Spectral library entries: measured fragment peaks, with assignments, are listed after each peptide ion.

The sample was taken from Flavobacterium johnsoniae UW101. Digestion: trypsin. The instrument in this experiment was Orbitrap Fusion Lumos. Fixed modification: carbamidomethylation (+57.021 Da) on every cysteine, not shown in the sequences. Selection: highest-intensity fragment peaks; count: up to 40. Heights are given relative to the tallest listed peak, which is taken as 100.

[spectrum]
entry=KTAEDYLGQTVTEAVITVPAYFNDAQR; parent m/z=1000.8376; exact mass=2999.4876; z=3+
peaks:
169.097 [4.1%] internal PA
175.119 [6.4%] y1
197.129 [3.6%] internal VP
201.123 [4.1%] internal TV
231.097 [6.0%] internal TE
269.125 [2.9%]
296.197 [3.5%]
302.134 [5.8%] internal TAE
374.215 [11.2%] y3
541.256 [5.0%] y9++
545.260 [5.2%] b5
603.284 [3.5%] y5
645.323 [3.0%] b12-H2O++
708.314 [2.6%] b6
710.343 [5.4%]
719.351 [3.3%]
750.354 [3.4%] y6
754.865 [2.8%]
821.404 [7.0%] b7
878.426 [3.0%] b8
913.415 [4.8%] y7
984.455 [3.4%] y8
1006.481 [5.6%] b9
1007.485 [5.8%] b9 isotope
1063.501 [3.0%] y9-H2O
1064.483 [5.8%] y9-NH3
1081.506 [100.0%] y9
1089.519 [3.0%] b10-H2O
1090.520 [3.7%] b10-H2O isotope
1107.533 [5.8%] b10
1171.559 [2.7%]
1180.578 [9.1%] y10
1206.601 [8.7%] b11
1281.623 [15.3%] y11
1289.638 [2.9%] b12-H2O
1394.706 [9.1%] y12
1493.771 [2.6%] y13
1507.731 [5.5%] b14
1508.709 [2.7%]
1509.735 [2.6%]
Est. probability: 99%

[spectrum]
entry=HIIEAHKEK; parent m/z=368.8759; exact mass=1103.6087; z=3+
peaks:
110.071 [100.0%] immonium H
129.102 [25.2%] y1-H2O
130.086 [4.4%] y1-NH3
147.112 [5.6%] y1
178.133 [10.6%]
199.180 [9.5%]
209.103 [7.0%] internal AH
215.139 [4.4%] internal IE-CO
223.155 [40.0%] a2
240.134 [6.7%]
243.134 [2.6%] internal IE
251.150 [25.3%] b2
258.144 [5.4%] y2-H2O
262.152 [3.5%] y4-H2O++
266.160 [9.0%] internal HK
267.109 [5.3%]
271.158 [5.5%] y4++
276.155 [8.3%] y2
306.118 [3.7%]
337.194 [2.7%] internal AHK
338.144 [4.7%] internal EAH
346.223 [8.4%] b3-H2O
364.234 [8.3%] b3
367.128 [2.6%]
377.191 [3.1%] internal HKE-H2O
395.203 [2.8%] internal HKE
404.249 [5.9%] y3
423.233 [3.6%]
448.228 [3.1%]
451.227 [4.1%] internal IEAH
466.240 [4.2%] internal EAHK
493.277 [4.9%] b4
535.581 [2.6%]
541.310 [2.8%] y4
612.345 [3.5%] y5
723.374 [2.8%] y6-H2O
741.385 [6.0%] y6
854.471 [3.1%] y7
942.661 [3.0%]
1104.837 [2.9%]
Est. probability: 99%